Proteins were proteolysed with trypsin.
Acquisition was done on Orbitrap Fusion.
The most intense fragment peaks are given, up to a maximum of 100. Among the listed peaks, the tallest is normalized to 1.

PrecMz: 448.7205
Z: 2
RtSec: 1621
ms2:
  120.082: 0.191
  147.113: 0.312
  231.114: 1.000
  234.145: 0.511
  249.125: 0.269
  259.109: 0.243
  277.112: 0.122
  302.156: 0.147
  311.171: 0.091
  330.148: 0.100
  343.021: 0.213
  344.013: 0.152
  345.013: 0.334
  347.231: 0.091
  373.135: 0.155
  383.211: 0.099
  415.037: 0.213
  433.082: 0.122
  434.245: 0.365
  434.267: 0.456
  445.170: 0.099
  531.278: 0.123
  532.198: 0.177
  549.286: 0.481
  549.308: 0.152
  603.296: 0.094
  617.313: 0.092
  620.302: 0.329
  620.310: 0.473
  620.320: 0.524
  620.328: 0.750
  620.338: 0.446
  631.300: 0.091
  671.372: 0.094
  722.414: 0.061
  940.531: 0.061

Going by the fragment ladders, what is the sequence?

From precursor m/z 448.7205 and charge 2+, the neutral mass comes to 895.426 Da.

y-ion ladder, read starting at the C-terminus, from H2O plus a proton (19.018):
y1 147.113: +128.095 = K
y2 234.145: +87.032 = S
y3 347.231: +113.086 = L/I
y4 434.267: +87.036 = S
y5 549.286: +115.019 = D
y6 620.328: +71.042 = A
What is left from the last y ion to MH+: 276.11 = maybe E + F; order not shown

Combined: {276.11}ADSLSK. These steps give only the mass of each gap. Each L may be isoleucine.

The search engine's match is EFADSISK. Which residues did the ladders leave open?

276.11: EF, 276.111 by calculation
Peptide mass: 895.429 Da (calculated).

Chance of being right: 99%
What each peak is:
imm(F)	120.082
y1	147.113
y2	234.145
a2	249.125
b2-H2O	259.109
y6-NH3^2	302.156
b3-H2O	330.148
y3	347.231
y4	434.267
b4-H2O	445.170
y5-H2O	531.278
b5-H2O	532.198
y5	549.286
y6-NH3	603.296
y6	620.328